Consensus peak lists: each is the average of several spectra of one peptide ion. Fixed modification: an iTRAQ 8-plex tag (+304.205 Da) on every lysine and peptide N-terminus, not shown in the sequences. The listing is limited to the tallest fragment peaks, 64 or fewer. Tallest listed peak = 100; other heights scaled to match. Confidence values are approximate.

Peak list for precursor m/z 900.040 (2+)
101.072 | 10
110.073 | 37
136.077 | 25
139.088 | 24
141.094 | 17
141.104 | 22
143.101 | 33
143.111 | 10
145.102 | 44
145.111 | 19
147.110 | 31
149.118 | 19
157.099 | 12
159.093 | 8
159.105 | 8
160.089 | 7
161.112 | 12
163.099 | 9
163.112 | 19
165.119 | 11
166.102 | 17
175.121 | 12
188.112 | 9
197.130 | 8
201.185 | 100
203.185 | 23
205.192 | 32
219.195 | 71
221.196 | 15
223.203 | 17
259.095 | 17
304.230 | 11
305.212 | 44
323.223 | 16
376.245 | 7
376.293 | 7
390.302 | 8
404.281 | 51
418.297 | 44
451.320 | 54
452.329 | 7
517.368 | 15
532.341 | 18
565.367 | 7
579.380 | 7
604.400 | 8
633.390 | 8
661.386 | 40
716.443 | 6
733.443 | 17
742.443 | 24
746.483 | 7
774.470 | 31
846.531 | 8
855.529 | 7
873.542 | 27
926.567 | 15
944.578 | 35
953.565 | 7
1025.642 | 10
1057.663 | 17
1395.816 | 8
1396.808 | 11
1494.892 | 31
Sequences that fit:
* VLSEITSSLNK (0.90)
PTMs: only the fixed ones | Chemical formula: C65[13C]14H139N19[15N]2O25 | Bond coverage: 7 of 10
Ions assigned: 451.320 -> y1 +K; 565.367 -> y2 +N; 953.565 -> y6; 1395.816 -> y10; 404.281 -> b1 +V; 517.368 -> b2 +L; 604.400 -> b3 +S; 733.443 -> b4 +E; 846.531 -> b5 +I; 376.293 -> a1; 305.212 -> whole tag; 452.329 -> y1 M+1; 1396.808 -> y10 M+1
Likely interfering peptide: LNEIVAIYQK, charge 2, m/z 900.05; its peaks: 532.341 -> b2; 579.380 -> y2; 661.386 -> b3; 742.443 -> y3; 774.470 -> b4; 855.529 -> y4; 873.542 -> b5; 926.567 -> y5; 944.578 -> b6; 1025.642 -> y6; 1057.663 -> b7

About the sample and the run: The specimen is from Escherichia coli. Note that fragmentation was by HCD.